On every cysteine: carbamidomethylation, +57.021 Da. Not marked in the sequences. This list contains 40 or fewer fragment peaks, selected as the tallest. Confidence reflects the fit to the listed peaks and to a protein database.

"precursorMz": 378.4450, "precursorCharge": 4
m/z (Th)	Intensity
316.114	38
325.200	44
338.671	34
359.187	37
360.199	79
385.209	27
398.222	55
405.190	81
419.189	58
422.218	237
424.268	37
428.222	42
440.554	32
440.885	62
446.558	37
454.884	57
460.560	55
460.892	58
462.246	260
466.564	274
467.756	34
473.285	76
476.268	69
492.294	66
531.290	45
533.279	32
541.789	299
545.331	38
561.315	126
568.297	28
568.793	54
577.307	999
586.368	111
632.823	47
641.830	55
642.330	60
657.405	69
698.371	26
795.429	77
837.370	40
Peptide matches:
* IDEAMRPHVTWR, 99%
Formula: C66H103N21O18S | Monoisotopic mass: 1509.7511 Da | Error: -0.1 ppm | Backbone bonds with an ion: 9 of 11 | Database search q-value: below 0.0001 | Protein match: Polyketide synthase type I (MXAN_4529, Q1D3S6) | Residues: 593-604 | Measured neutral mass: 1509.751 Da | Order not shown by the fragments: T10-R12
Interpreted peaks: {"int DEA": 316.114, "int AMR": 359.187, "y9³⁺": 385.209, "y6²⁺": 398.222, "y10³⁺": 428.222, "y3": 462.246, "y11³⁺": 466.564, "y7-NH3²⁺": 467.756, "y7²⁺": 476.268, "y8-NH3²⁺": 533.279, "y8²⁺": 541.789, "y4": 561.315, "y9-H2O²⁺": 568.297, "y9-NH3²⁺": 568.793, "y9²⁺": 577.307, "y10-H2O²⁺": 632.823, "y10²⁺": 641.830, "y10²⁺ isotope": 642.330, "y5": 698.371, "y6": 795.429}

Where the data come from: organism=Myxococcus xanthus DK 1622. Sample conditions: strain: DK1622 background; material: cells. The peptides result from digestion with trypsin. Instrument used: Orbitrap Exploris 480. Fragmentation used: HCD.